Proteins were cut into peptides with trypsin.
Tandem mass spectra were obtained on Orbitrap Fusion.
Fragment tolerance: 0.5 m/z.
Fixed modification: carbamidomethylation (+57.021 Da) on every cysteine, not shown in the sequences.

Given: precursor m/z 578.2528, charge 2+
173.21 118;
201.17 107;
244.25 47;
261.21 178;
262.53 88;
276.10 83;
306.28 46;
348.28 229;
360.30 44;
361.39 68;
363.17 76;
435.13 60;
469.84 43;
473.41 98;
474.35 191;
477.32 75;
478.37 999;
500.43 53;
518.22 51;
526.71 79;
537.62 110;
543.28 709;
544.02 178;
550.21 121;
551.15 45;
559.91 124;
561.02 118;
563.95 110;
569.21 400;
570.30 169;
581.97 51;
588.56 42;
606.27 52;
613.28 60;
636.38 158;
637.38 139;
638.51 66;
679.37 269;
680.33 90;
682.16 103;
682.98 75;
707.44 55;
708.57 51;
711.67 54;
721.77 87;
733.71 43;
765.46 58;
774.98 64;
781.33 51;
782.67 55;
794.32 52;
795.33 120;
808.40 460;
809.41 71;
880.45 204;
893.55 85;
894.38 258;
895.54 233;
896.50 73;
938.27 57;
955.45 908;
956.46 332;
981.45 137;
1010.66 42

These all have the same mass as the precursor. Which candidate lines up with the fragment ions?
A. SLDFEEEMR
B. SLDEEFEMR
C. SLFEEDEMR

Choice C (SLFEEDEMR).

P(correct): 99%
Peak assignments: a(2)+ (173.21) | b(2)+ (201.17) | y(2)+ (306.28) | b(3)+ (348.28) | y(3)+ (435.13) | b(4)+ (477.32) | y(7)++ (478.37) | y(4)+ (550.21) | y(4)+ isotope (551.15) | precursor-H2O++ (569.21) | b(5)+ (606.27) | y(5)+ (679.37) | y(5)+ isotope (680.33) | y(6)+ (808.40) | y(6)+ isotope (809.41) | y(7)+ (955.45) | y(7)+ isotope (956.46) | b(8)+ (981.45)